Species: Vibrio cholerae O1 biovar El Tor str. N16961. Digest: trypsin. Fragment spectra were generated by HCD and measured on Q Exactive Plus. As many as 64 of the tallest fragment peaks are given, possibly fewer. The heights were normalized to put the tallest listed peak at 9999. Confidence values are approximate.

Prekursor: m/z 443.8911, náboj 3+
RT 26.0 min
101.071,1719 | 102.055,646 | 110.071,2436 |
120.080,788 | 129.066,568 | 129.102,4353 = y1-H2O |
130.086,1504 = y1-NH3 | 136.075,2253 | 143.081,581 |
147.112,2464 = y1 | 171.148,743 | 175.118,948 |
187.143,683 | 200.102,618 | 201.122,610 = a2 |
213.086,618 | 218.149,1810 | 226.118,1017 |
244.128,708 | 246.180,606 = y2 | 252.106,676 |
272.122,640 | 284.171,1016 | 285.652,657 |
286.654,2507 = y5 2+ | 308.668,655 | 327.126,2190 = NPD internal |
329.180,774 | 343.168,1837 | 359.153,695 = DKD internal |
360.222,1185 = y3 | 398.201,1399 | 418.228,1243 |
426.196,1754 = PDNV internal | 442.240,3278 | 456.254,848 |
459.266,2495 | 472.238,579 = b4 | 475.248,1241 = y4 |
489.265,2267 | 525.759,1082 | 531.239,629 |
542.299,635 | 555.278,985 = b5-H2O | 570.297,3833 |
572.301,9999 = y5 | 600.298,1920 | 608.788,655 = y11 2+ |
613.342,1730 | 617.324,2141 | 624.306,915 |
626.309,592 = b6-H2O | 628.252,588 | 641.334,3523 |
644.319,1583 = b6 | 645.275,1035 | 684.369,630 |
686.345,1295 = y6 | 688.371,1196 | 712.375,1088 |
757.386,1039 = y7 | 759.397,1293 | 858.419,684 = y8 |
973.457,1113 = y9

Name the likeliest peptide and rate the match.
{"IDKDTANPDNVK": "99%"}

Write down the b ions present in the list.
b4 and b6.

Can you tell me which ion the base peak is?
The signal at m/z 572.301 corresponds to y5, namely the last 5 residues (PDNVK), charge 1+.

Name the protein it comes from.
Translation initiation factor IF-2 (infB, Q9KU80), residues 508 to 519.